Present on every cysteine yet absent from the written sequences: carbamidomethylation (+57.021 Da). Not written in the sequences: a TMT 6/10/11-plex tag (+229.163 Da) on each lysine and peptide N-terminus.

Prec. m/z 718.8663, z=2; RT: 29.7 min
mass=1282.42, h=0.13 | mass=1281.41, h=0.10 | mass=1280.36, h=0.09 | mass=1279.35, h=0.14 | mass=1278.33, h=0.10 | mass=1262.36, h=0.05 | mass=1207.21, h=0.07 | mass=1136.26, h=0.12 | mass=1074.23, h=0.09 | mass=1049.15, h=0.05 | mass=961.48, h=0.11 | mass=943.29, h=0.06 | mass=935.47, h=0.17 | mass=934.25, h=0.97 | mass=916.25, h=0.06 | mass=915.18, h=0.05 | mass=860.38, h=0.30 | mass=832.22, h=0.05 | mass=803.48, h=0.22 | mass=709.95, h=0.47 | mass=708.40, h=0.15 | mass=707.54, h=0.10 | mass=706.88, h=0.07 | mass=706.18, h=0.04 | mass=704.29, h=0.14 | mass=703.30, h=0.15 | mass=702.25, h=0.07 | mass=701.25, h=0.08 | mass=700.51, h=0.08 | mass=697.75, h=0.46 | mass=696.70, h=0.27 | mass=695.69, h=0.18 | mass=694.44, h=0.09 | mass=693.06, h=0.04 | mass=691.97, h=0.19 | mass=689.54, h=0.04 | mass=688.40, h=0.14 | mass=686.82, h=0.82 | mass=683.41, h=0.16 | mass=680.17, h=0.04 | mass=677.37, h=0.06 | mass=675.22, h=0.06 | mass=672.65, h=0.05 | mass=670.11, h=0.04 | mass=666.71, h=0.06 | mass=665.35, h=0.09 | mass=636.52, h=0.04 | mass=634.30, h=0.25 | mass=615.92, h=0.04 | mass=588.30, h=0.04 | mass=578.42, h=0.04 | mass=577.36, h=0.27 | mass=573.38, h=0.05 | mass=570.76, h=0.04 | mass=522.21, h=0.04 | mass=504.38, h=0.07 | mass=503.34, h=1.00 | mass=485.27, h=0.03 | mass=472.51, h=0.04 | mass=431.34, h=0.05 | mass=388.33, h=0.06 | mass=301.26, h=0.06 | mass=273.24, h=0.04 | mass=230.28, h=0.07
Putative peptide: ASDMPETITSR (confident, 99%)
Theoretical neutral mass: 1435.7180 Da
Explained intensity: 44%
Neutral mass: 1435.718 Da
Residues the ladder does not order: P5-E6, I8-R11
Matched peaks:
273.24: a1
301.26: b1
388.33: b2
485.27: b3-H2O
503.34: b3
504.38: b3+i
577.36: y5
578.42: y5+i
634.30: b4
688.40: y6-H2O
689.54: y6-H2O+i
709.95: p-H2O²⁺
803.48: y7
860.38: b6
934.25: y8
961.48: b7

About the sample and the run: The sample analysed here came from Homo sapiens. Enzyme used for proteolysis: trypsin. Instrument: Orbitrap Fusion, CID. Fragment tolerance: 0.5 m/z.